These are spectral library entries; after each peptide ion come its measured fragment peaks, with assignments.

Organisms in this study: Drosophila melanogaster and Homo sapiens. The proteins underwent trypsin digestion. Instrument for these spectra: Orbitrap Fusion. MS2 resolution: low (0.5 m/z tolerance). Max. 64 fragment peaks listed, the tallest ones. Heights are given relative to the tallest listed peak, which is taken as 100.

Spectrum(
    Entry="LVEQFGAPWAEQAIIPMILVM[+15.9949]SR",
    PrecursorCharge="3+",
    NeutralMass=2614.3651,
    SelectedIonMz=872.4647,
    MZ=np.array([185.10,197.07,201.12,211.10,213.13,215.03,229.06,239.98,258.16,284.08,298.15,328.18,329.08,342.13,357.11,422.14,444.15,470.14,481.77,482.99,484.14,501.13,508.23,541.33,612.19,613.18,614.45,617.27,618.24,621.26,622.20,670.15,683.22,684.24,693.20,695.40,700.07,714.43,734.35,735.34,745.23,746.23,796.31,801.30,817.32,821.30,865.37,898.42,899.41,900.56,936.35,962.36,963.36,964.38,993.35,994.29,1011.47,1012.51,1028.46,1075.45,1076.44,1099.41,1188.60,1193.37]),
    abundance=np.array([8.05,7.35,14.34,6.93,8.22,6.56,10.00,8.74,8.22,6.51,7.48,9.02,9.09,10.12,6.39,15.73,6.95,7.84,30.98,7.99,14.95,10.13,8.67,6.90,19.27,9.88,6.94,10.82,10.88,15.03,14.49,7.19,13.79,8.69,11.65,12.07,7.47,15.22,12.63,6.95,19.40,13.16,9.78,14.98,14.49,9.94,6.43,53.32,21.28,14.14,9.84,100.00,47.78,13.20,16.65,6.99,11.56,7.09,11.00,23.56,8.03,8.58,6.64,7.32]),
    annotation=["a2","","","","b2","","","","","","","","","b3","","","","b4","y8^2","","","","y4","","","","","b5","","y5","","","","","","","","b13^2","y6","y6 iso1","b7","","","","","","y7","","","","y16^2","y8","y8 iso1","","","","b9-NH3","b9-NH3 iso1","b9","y9","y9 iso1","b10","y10",""]
)
Assignment confidence: firm, 99%

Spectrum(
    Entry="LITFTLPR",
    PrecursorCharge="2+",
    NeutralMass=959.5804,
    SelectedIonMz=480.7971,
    MZ=np.array([120.07,129.05,130.07,136.02,147.07,157.07,173.09,175.04,183.13,185.17,187.17,197.19,199.16,200.12,201.11,213.06,215.12,217.09,221.12,227.15,228.08,229.07,233.18,235.07,242.10,246.08,249.09,255.09,260.08,272.16,294.14,325.11,328.12,332.10,345.23,350.06,358.42,361.07,367.35,375.15,385.18,407.25,415.25,429.34,460.20,471.94,474.13,486.24,487.16,504.38,506.20,605.55,619.06,620.20,633.26,634.20,690.21,716.30,733.33,734.31,735.32,744.30,745.17,847.39]),
    abundance=np.array([17.15,18.69,13.23,10.85,13.71,5.44,5.73,11.68,20.10,4.62,7.66,5.16,71.14,6.18,66.06,4.51,5.42,5.73,12.23,19.19,7.79,14.89,6.10,10.34,4.27,7.49,5.19,9.75,4.46,8.21,6.12,8.03,5.80,5.09,9.40,4.58,6.28,4.35,5.16,6.76,6.99,8.73,6.88,5.37,6.59,6.60,5.18,24.32,7.31,4.31,8.58,4.41,5.16,17.77,18.41,7.75,5.97,6.63,33.84,100.00,34.69,7.76,4.43,6.48]),
    annotation=["F immonium","","","","","y1-H2O","","y1","","","","","a2","","","","","","","b2","","","","","","","","y2-NH3","","y2","","","b3","","","","","","","","y3","","","","","","","y4","y4 iso1","","","","","","y5","y5 iso1","","y6-H2O","","y6","y6 iso1","","","y7"]
)
Assignment confidence: firm, 99%